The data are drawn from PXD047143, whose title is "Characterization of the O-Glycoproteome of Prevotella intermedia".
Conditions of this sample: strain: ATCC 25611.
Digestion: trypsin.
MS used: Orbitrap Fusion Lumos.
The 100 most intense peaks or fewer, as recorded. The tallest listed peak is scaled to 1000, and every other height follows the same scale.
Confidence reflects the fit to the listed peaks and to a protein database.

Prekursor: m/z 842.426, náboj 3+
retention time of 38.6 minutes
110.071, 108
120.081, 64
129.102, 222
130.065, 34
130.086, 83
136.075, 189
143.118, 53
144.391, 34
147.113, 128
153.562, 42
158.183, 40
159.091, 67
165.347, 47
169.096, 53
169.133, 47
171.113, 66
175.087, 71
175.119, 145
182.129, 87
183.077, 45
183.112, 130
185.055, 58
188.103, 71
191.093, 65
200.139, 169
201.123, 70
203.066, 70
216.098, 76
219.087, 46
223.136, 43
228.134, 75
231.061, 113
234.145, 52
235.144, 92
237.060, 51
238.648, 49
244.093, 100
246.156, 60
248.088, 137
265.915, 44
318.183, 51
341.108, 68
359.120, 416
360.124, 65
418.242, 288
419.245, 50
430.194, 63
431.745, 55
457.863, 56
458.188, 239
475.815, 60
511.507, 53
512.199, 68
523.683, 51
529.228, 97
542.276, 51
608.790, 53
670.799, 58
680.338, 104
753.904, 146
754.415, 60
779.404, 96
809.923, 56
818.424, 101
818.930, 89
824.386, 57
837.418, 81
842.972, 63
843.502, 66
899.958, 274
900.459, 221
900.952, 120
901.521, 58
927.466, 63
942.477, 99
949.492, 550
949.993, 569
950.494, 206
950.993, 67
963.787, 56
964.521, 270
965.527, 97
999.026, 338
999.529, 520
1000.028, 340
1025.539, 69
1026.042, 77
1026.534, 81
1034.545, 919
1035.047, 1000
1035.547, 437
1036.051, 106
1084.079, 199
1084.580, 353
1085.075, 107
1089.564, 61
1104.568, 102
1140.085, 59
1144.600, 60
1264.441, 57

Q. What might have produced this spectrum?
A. DDQVAVVYEGRTIDGKVFDATAR, 0.99

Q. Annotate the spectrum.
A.
ion	m/z
y(1)	175.119
y(2)	246.156
y(4)	418.242
y(6)	680.338
y(7)	779.404
y(9)	964.521
y(14)^2	753.904
y(15)^2	818.424
y(16)^2	899.958
y(17)^2	949.492
y(18)^2	999.026
y(19)^2	1034.545
y(20)^2	1084.079
b(2)	231.061
b(3)	359.120
b(4)	458.188
b(5)	529.228
y(19)-18^2	1025.539
b(3)-18	341.108
b(5)-17	512.199
a(2)	203.066
a(4)	430.194
int. VA-28	143.118
int. VA	171.113
int. QV-28	200.139
int. DQ-28	216.098
int. QV	228.134
int. DQ	244.093
imm F	120.081
imm Y	136.075
b(3) 13C	360.124
y(4) 13C	419.245
y(15)^2 13C	818.930
y(16)^2 13C	900.459
y(17)^2 13C	949.993
y(17)^2 13C2	950.494
y(17)^2 13C3	950.993
y(9) 13C	965.527
y(18)^2 13C	999.529
y(18)^2 13C2	1000.028
y(19)-18^2 13C	1026.042
y(19)^2 13C	1035.047
y(19)^2 13C2	1035.547
y(19)^2 13C3	1036.051
y(20)^2 13C	1084.580
y(20)^2 13C2	1085.075

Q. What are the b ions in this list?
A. b2, b3, b4 and b5.